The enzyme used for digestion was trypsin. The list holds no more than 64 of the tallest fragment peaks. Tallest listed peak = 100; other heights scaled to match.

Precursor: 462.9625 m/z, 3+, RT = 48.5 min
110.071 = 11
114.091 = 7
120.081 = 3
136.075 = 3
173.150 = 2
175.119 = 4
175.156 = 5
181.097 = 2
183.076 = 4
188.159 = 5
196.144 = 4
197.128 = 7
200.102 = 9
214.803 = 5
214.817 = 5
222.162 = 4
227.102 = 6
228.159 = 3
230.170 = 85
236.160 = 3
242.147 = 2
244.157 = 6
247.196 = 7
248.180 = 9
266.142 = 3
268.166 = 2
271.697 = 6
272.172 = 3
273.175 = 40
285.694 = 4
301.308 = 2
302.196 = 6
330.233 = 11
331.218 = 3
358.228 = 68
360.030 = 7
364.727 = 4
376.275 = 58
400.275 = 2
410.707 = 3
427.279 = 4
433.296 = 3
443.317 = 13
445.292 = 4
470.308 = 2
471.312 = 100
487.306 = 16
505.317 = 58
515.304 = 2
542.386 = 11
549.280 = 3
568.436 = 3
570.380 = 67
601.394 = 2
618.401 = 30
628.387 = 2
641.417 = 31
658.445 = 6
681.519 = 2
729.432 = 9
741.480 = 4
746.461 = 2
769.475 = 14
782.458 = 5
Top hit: (tmt)-QLVAQLEK(tmt)
ID confidence: 0.99
Monoisotopic mass: 1385.8648 Da | Mass error: +0.6 ppm | Observed mass: 1385.866 Da | Order not shown by the fragments: none
What each peak is: 200.10 is int AQ, 230.17 is intact tag, 244.16 is y2-H2O²⁺, 330.23 is a1, 358.23 is b1, 364.73 is y4-H2O²⁺, 376.28 is y1, 443.32 is a2, 471.31 is b2, 487.31 is y2-H2O, 505.32 is y2, 542.39 is a3, 570.38 is b3, 618.40 is y3, 641.42 is b4, 729.43 is y4-NH3, 741.48 is a5, 746.46 is y4, 769.48 is b5